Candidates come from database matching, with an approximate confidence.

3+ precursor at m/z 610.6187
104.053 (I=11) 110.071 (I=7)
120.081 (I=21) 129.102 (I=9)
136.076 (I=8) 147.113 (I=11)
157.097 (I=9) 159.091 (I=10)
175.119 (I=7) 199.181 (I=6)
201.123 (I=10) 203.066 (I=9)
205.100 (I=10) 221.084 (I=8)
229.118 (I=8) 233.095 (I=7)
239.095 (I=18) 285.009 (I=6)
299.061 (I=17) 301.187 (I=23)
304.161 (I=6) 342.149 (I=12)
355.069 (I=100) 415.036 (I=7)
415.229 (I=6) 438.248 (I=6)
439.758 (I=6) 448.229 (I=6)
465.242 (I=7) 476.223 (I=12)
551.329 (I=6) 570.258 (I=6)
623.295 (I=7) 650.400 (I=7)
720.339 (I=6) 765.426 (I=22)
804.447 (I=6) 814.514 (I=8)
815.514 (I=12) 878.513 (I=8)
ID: [-17.0265]-QHNIFLDQMTIDEDK, probable, 90%
Modifications: cyclisation to pyroglutamate on the N-terminus
Formula: C79H120N20O28S
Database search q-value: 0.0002
Protein: Kinesin-like protein KIF11 (KIF11, P52732)
Position in protein: 876-890
Protein's organism: Homo sapiens
Neutral mass: 1828.834 Da
Order not shown by the fragments: Q1-I4, L6-M9, T10-D14
Peak identities:
104.053 (I=11)[imm M] 110.071 (I=7)[imm H]
120.081 (I=21)[imm F] 129.102 (I=9)[y1-18]
136.076 (I=8)[n/a] 147.113 (I=11)[y1]
157.097 (I=9)[n/a] 159.091 (I=10)[n/a]
175.119 (I=7)[n/a] 199.181 (I=6)[n/a]
201.123 (I=10)[n/a] 203.066 (I=9)[n/a]
205.100 (I=10)[n/a] 221.084 (I=8)[n/a]
229.118 (I=8)[n/a] 233.095 (I=7)[n/a]
239.095 (I=18)[n/a] 285.009 (I=6)[n/a]
299.061 (I=17)[n/a] 301.187 (I=23)[n/a]
304.161 (I=6)[n/a] 342.149 (I=12)[n/a]
355.069 (I=100)[n/a] 415.036 (I=7)[n/a]
415.229 (I=6)[n/a] 438.248 (I=6)[n/a]
439.758 (I=6)[n/a] 448.229 (I=6)[a4]
465.242 (I=7)[n/a] 476.223 (I=12)[b4]
551.329 (I=6)[n/a] 570.258 (I=6)[n/a]
623.295 (I=7)[b5] 650.400 (I=7)[n/a]
720.339 (I=6)[y6] 765.426 (I=22)[n/a]
804.447 (I=6)[n/a] 814.514 (I=8)[n/a]
815.514 (I=12)[n/a] 878.513 (I=8)[n/a]

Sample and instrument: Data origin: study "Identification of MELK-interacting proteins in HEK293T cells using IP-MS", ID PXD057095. The sample was sourced from Homo sapiens. Conditions of this sample: strain: HEK293T; material: cell lysate; extract: anti-FLAG immunoprecipitate, 3×FLAG peptide eluate; time: 48 h after transfection. The sample was digested using trypsin. Mass spectrometer: Q Exactive HF. Fragmentation method: HCD.